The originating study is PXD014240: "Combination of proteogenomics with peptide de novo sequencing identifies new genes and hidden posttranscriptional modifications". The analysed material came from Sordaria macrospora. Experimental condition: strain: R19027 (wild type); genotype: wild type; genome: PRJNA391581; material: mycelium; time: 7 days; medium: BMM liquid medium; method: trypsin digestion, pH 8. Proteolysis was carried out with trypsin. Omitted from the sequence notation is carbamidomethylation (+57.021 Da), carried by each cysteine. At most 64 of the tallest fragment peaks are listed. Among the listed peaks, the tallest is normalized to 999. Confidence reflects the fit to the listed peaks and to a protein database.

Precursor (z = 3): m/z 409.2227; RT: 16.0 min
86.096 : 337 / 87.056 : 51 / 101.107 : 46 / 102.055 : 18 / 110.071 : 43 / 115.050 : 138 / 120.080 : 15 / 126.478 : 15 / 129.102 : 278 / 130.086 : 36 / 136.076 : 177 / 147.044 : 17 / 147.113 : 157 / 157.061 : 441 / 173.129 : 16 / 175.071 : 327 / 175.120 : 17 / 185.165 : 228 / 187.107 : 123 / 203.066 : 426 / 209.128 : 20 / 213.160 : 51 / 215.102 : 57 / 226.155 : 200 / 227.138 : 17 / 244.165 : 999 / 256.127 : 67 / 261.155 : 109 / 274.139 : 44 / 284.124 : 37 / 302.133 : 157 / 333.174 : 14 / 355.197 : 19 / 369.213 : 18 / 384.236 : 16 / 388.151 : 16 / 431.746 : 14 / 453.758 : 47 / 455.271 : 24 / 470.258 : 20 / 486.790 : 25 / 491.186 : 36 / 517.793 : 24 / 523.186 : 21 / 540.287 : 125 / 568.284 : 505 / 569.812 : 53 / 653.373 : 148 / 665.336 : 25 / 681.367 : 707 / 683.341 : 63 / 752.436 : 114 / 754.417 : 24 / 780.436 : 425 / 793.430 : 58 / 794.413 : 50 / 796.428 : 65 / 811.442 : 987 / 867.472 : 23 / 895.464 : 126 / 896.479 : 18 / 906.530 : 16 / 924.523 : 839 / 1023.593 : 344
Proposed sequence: SDVLGGRAPEPK
P(correct): 0.99
Runners-up: -
PTMs: none
Precursor error: +0.0 ppm
Share of listed intensity explained: 64%
Bond coverage: 9 of 11
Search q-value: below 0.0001
From protein: Tetratricopeptide SHNi-TPR domain-containing protein (SMACR_07816, A0A8S8ZRA2)
Position in protein: 91-102
Species: Sordaria macrospora
Precursor neutral mass: 1224.646 Da
Residues whose order the peaks leave open: G6-A8
Peak identities: 86.096 is Imm-L/I; 87.056 is internal-GG-CO; 101.107 is Imm-K; 102.055 is Imm-E; 115.050 is internal-GG; 129.102 is y1-H2O; 130.086 is y1-NH3; 147.113 is y1; 175.071 is a2; 185.165 is internal-VL-CO; 187.107 is y3²⁺; 203.066 is b2; 213.160 is internal-VL; 215.102 is internal-DV; 226.155 is y2-H2O; 227.138 is y2-NH3; 244.165 is y2; 274.139 is a3; 284.124 is b3-H2O; 302.133 is b3; 355.197 is y3-H2O; 384.236 is internal-LGGR; 453.758 is y9-H2O²⁺; 470.258 is y4; 569.812 is y11²⁺; 754.417 is y7; 793.430 is y8-H2O; 794.413 is y8-NH3; 811.442 is y8; 924.523 is y9; 1023.593 is y10